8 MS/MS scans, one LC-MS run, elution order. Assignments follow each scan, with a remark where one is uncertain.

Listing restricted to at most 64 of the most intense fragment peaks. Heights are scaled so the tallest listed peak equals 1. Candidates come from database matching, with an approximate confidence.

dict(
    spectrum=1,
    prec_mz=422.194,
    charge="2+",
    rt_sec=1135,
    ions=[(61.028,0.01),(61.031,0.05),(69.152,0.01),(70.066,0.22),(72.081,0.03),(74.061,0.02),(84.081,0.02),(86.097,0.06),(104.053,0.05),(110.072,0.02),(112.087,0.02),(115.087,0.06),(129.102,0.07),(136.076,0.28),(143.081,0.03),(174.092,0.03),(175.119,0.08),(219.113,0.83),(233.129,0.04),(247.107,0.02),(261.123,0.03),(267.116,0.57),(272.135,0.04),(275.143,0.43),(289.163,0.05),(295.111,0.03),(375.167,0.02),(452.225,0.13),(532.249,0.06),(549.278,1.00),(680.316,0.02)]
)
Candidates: no peptide assigned

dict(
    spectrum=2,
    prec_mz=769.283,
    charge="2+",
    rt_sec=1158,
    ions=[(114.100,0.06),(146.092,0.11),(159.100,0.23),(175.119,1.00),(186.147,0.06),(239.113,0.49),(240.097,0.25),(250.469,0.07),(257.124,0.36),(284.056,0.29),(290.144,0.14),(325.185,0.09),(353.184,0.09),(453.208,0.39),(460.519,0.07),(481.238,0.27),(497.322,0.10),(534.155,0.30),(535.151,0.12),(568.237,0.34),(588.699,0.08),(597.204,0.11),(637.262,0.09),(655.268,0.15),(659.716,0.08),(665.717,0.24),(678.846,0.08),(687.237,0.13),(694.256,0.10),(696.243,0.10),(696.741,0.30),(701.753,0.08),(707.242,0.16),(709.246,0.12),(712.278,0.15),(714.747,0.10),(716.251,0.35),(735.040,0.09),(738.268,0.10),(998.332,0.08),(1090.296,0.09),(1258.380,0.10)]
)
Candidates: not identified

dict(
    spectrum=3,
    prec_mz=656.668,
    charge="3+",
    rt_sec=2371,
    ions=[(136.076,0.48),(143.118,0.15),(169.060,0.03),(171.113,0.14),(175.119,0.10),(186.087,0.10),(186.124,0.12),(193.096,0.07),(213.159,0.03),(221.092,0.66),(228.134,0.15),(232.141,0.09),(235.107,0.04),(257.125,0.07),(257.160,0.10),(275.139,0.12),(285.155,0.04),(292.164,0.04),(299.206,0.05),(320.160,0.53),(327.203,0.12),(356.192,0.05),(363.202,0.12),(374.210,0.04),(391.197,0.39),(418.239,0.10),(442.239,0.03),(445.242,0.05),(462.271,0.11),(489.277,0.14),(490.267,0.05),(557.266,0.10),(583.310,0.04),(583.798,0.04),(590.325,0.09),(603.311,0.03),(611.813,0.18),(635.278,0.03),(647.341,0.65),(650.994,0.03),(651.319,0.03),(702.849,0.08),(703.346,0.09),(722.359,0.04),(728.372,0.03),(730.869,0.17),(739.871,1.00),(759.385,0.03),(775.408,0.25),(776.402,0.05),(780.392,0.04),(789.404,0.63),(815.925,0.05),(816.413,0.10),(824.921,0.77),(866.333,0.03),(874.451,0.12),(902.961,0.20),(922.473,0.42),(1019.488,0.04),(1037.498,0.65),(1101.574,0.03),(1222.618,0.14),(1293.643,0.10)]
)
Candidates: unassigned

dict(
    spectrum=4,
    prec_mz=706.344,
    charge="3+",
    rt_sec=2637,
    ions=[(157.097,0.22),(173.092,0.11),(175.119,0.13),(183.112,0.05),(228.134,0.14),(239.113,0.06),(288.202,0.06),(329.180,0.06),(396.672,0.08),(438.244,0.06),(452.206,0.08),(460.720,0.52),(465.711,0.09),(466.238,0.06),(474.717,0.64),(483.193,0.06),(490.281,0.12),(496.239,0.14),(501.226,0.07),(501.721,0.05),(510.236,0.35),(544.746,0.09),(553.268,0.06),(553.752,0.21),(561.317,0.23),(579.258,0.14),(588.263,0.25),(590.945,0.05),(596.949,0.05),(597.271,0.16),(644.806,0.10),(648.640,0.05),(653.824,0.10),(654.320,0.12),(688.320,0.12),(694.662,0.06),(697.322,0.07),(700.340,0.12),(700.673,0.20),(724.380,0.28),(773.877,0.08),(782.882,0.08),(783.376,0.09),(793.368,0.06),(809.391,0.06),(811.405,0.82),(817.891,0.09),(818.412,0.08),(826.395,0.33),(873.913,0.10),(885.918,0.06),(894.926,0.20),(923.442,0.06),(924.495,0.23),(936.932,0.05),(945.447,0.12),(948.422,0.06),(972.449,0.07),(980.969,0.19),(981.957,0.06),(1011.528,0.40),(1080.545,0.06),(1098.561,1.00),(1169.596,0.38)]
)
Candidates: no peptide assigned

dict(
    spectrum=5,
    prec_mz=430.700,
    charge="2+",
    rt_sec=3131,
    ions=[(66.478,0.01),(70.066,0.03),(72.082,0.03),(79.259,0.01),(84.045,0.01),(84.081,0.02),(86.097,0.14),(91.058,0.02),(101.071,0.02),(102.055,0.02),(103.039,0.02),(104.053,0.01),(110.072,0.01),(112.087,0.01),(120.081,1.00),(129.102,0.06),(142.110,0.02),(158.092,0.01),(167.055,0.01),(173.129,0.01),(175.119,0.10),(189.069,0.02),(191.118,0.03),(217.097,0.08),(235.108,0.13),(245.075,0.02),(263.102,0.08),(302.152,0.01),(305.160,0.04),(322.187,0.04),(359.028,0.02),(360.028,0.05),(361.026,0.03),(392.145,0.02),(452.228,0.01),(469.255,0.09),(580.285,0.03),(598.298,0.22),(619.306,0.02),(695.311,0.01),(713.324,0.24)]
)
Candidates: no peptide assigned

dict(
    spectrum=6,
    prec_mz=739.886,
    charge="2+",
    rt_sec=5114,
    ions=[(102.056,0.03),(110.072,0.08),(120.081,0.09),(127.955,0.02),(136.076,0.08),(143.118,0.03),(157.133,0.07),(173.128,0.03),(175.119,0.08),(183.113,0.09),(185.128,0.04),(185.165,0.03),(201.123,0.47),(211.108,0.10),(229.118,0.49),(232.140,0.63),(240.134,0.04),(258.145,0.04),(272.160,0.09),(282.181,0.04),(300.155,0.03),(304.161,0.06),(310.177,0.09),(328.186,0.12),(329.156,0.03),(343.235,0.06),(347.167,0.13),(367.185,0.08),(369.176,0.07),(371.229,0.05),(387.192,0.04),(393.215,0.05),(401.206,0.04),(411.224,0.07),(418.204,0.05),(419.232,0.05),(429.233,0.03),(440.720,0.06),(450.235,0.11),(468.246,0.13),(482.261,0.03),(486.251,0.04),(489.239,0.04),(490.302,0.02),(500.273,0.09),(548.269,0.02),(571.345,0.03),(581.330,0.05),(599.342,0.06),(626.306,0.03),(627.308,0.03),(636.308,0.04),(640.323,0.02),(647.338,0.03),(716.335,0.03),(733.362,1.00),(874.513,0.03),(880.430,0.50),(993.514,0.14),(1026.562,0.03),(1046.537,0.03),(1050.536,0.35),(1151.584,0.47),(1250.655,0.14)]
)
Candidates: no reliable match

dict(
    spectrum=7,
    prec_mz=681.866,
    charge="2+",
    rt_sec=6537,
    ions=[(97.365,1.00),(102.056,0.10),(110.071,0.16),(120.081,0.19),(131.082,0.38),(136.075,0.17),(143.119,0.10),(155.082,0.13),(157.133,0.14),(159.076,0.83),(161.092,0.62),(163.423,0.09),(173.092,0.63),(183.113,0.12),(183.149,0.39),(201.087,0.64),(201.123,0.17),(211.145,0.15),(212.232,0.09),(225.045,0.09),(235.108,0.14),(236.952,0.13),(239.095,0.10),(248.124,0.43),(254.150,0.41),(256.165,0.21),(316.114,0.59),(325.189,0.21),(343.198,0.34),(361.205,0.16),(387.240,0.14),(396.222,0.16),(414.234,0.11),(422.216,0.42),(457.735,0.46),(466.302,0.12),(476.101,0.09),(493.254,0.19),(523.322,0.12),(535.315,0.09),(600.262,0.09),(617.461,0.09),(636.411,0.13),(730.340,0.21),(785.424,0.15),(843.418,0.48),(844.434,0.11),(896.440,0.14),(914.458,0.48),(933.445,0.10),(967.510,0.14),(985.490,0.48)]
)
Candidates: no reliable match

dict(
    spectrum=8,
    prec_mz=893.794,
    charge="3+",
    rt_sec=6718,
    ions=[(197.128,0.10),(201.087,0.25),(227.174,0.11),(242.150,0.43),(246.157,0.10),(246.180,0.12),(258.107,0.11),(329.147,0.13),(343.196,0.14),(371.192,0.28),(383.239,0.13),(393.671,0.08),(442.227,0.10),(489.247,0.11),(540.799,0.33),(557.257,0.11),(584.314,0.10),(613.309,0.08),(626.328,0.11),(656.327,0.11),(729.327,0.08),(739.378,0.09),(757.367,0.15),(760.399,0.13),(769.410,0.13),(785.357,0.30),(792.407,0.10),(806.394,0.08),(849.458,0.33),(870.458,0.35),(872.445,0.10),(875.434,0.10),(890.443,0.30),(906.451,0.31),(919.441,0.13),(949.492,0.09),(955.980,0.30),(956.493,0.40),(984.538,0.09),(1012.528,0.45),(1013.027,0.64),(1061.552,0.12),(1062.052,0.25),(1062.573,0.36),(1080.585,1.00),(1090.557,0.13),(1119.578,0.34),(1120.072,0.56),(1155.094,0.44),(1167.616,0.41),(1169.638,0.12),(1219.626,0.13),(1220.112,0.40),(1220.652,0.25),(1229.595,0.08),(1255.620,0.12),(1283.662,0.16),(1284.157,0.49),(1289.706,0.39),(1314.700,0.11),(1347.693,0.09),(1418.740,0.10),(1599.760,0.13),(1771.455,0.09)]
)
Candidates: no peptide assigned

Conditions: Derived from Paracoccus denitrificans SD1. Conditions of this sample: material: cells. Protease for the digest: trypsin. Which instrument and fragmentation? Orbitrap Exploris 480 and HCD.